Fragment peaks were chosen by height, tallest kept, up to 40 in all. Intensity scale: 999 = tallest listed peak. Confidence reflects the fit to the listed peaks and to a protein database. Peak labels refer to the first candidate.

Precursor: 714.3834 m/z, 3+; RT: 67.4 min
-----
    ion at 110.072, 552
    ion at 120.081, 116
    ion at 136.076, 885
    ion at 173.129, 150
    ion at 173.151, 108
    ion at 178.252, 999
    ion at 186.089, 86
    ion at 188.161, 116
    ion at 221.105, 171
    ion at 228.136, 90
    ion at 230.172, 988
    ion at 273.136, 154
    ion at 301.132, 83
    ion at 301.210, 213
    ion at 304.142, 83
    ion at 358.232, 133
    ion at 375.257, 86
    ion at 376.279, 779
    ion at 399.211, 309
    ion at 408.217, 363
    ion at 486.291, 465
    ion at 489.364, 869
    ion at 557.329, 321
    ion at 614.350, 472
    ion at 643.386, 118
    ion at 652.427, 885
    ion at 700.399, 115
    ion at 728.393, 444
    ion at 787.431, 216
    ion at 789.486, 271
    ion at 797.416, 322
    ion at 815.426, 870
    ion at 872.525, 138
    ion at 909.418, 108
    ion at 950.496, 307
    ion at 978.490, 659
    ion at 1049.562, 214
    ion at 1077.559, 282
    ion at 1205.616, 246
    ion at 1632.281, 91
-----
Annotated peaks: {"y1": 376.279, "y2": 489.364, "y3": 652.427, "y4": 789.486, "b1": 301.210, "b2": 358.232, "b3": 486.291, "b4": 557.329, "b5": 614.350, "b6": 728.393, "b7": 815.426, "b8": 978.490, "b9": 1077.559, "b10": 1205.616, "y5-CH4SO": 872.525, "b7-H2O": 797.416, "a6": 700.399, "a7": 787.431, "a8": 950.496, "a9": 1049.562, "internal GQ": 186.089, "internal VQ": 228.136, "internal HY-CO": 273.136, "internal HY": 301.132, "immonium H": 110.072, "immonium Y": 136.076, "cleaved tag": 230.172}
Putative peptide: [+229.1629]-AGQAGNSYVQM[+15.9949]HYLK[+229.1629]
Estimated confidence: 0.99
Monoisotopic mass: 2140.1141 Da; Precursor error: +6.7 ppm; Bonds covered: 14 of 14; Protein: AAA ATPase central domain protein (Dhaf_3309, B8G2H7); Position in protein: 70-84

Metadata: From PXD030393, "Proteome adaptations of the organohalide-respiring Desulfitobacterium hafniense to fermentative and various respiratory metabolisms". Sample source (organism): Desulfitobacterium hafniense DCB-2. Conditions of this sample: strain: DCB-2; material: cells; extract: OFF-Gel peptide fraction; fraction: 12. Proteolysis was carried out with trypsin. Instrument: Orbitrap Fusion Lumos (fragmentation by HCD).